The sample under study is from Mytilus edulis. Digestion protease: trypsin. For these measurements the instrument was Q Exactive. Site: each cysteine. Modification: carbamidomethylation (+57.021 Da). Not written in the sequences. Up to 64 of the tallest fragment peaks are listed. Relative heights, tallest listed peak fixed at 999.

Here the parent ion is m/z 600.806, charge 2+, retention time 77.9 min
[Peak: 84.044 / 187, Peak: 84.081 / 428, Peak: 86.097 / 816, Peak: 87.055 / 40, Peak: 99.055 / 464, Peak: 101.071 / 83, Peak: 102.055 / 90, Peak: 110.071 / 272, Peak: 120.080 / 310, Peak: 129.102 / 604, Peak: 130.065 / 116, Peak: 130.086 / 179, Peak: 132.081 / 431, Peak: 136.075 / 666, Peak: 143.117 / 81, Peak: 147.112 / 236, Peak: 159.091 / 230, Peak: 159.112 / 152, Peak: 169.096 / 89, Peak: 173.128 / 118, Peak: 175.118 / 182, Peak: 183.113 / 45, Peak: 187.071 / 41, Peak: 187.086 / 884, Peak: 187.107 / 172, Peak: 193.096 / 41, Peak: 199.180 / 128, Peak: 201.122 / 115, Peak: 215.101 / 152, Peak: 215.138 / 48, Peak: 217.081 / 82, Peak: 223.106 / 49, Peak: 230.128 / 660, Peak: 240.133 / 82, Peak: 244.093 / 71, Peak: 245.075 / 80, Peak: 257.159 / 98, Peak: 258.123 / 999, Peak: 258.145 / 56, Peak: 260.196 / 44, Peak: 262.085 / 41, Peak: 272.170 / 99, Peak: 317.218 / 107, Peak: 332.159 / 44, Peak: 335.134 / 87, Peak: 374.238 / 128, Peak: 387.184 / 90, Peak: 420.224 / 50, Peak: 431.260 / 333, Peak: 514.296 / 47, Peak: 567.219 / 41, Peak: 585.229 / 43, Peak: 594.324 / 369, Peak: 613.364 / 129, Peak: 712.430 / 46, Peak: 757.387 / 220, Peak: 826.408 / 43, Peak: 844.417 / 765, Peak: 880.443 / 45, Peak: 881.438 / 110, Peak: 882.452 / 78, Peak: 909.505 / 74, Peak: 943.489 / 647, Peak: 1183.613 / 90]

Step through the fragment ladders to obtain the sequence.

The neutral mass is 1199.597 Da for the 2+ precursor at m/z 600.806.

With water plus a proton (19.018) as the starting point, the y ladder from the C-terminus reads:
y1 147.112: +128.094 = K
y2 260.196: +113.084 = L/I
y3 317.218: +57.022 = G
y4 374.238: +57.020 = G
y5 431.260: +57.022 = G
y6 594.324: +163.064 = Y
y7 757.387: +163.063 = Y
y8 844.417: +87.030 = S
y9 943.489: +99.072 = V
The whole peptide (MH+) lies 257.12 above the last y ion, matching a gap that may be A + W, or E + Q (this step gives no order)

Reading, N- to C-terminus: <gap 257.12>VSYYGGGLK (unresolved stretches are given as masses). L = Leu or Ile.

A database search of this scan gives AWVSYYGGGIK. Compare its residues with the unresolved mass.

257.12 = AW (calculated 257.116)
The whole peptide comes to 1199.598 Da, against 1199.597 measured.

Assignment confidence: very high
Peak labels: {"147.112": "y1+", "260.196": "y2+", "317.218": "y3+", "374.238": "y4+", "431.260": "y5+", "594.324": "y6+", "757.387": "y7+", "844.417": "y8+", "943.489": "y9+", "258.123": "b2+", "129.102": "y1-H2O+", "130.086": "y1-NH3+", "826.408": "y8-H2O+", "230.128": "a2+", "159.112": "internal-VS-CO", "169.096": "internal-VS-H2O", "187.107": "internal-VS", "335.134": "internal-YGGG", "84.081": "Imm-K-NH3", "86.097": "Imm-L/I", "136.075": "Imm-Y", "159.091": "Imm-W"}